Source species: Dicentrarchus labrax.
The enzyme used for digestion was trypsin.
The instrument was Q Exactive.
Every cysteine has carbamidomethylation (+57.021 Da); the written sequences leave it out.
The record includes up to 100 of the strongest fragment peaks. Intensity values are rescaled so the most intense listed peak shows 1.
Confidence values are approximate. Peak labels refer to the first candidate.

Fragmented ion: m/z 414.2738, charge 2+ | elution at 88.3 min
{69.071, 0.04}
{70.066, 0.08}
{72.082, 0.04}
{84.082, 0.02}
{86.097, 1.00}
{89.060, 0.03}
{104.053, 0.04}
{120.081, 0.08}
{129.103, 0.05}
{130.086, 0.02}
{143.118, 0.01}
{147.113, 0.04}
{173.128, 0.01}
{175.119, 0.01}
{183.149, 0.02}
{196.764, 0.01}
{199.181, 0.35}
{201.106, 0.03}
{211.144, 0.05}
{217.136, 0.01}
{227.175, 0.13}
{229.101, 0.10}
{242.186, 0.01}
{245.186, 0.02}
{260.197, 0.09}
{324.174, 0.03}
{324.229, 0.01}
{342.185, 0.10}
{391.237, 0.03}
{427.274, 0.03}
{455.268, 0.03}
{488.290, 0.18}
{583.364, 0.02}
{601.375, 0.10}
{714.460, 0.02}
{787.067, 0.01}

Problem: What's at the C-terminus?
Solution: Residue: lysine (K).

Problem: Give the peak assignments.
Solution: [(86.10, "Imm-L/I"), (199.18, "a2"), (488.29, "y4"), (227.18, "b2"), (342.19, "internal LPM"), (601.38, "y5"), (229.10, "internal PM"), (260.20, "y2"), (70.07, "Imm-P"), (211.14, "internal LP"), (129.10, "y1-H2O"), (147.11, "y1"), (104.05, "Imm-M"), (391.24, "y3"), (455.27, "internal ILPM"), (201.11, "internal PM-CO"), (130.09, "y1-NH3"), (714.46, "y6"), (84.08, "Imm-K-NH3"), (183.15, "internal LP-CO"), (242.19, "y2-H2O"), (324.23, "internal ILP")]

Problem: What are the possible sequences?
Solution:
1. IILPMIK	near certain

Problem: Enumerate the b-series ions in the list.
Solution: b2.

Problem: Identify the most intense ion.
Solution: m/z 86.097 = Imm-L/I; the immonium ion of leucine or isoleucine.

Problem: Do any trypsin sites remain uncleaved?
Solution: No.